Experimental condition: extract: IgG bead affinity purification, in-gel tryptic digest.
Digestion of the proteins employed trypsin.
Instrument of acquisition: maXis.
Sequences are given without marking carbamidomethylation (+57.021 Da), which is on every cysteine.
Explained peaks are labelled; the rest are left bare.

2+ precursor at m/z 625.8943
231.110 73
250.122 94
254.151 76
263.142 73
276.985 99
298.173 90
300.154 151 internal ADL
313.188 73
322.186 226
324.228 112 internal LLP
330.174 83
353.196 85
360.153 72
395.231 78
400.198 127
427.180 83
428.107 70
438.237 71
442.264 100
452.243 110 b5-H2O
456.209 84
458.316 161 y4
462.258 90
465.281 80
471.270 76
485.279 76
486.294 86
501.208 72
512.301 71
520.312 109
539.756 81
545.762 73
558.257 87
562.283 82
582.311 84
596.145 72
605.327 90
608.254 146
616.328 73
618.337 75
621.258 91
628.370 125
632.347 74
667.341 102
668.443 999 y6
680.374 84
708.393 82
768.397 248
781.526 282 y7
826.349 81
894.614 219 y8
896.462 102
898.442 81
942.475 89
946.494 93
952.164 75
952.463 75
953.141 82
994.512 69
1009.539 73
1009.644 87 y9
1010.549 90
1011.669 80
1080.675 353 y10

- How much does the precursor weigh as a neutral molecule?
  In daltons, 1249.774, from (m/z − 1.00728) × 2.

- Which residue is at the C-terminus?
  That is arginine (R).

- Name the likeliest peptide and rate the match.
    AVADLLPILVAR [0.99]